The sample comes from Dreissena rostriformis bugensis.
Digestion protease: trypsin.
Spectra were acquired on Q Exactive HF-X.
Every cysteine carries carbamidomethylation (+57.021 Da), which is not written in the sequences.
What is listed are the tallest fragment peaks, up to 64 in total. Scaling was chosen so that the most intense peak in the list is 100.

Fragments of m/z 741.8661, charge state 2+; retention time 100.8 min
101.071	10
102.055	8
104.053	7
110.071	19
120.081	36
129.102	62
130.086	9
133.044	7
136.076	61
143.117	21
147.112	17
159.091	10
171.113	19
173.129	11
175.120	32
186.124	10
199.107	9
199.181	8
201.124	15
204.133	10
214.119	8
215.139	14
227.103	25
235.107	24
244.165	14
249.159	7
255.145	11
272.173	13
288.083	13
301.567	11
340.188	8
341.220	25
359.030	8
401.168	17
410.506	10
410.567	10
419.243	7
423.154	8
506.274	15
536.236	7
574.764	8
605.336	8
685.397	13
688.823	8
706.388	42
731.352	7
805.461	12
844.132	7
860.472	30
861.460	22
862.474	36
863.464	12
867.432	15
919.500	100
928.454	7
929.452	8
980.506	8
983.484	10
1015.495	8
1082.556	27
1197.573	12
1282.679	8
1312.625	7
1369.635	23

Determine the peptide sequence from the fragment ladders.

The precursor ion at m/z 741.8661 carries charge 2+, so its neutral mass is 1481.718 Da.

y series, C-terminal end first, starting from the mass of water plus a proton (19.018):
y1 175.120: +156.102 = R
y2 272.173: +97.053 = P
y3 419.243: +147.070 = F
y4 506.274: +87.031 = S
y5 605.336: +99.062 = V
y6 706.388: +101.052 = T
y7 805.461: +99.073 = V
y8 862.474: +57.013 = G
y9 919.500: +57.026 = G
y10 1082.556: +163.056 = Y
y11 1197.573: +115.017 = D
y13 1369.635: +172.062 = possibly D + G (order not shown)
Gap from the last y ion to MH+: 113.09 = L/I

The b ions, taken from the N-terminus, build up from a proton (1.007):
b2 171.113: +170.106 = possibly A + V, or G + L/I (order not shown)
b4 401.168: +230.055 = a mass that would fit D + D

b 171.113 plus y 1369.635 differs from the neutral mass plus two protons by 57.02 = G
b 171.113 plus y 1197.573 differs from the neutral mass plus two protons by 115.05 = D

The peptide in the match is IGDDYGGVTVSFPR, at 1481.715 Da by calculation. Caveat: nothing in these steps tells L from I.

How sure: 99%
Assignments:
- 175.12: y1
- 272.17: y2
- 419.24: y3
- 506.27: y4
- 605.34: y5
- 706.39: y6
- 805.46: y7
- 862.47: y8
- 919.50: y9
- 1082.56: y10
- 1197.57: y11
- 1312.63: y12
- 1369.64: y13
- 171.11: b2
- 401.17: b4
- 255.15: y2-NH3
- 143.12: a2
- 173.13: int VT-CO
- 201.12: int VT
- 214.12: int GGV
- 235.11: int SF
- 288.08: int GDD
- 120.08: F immonium
- 136.08: Y immonium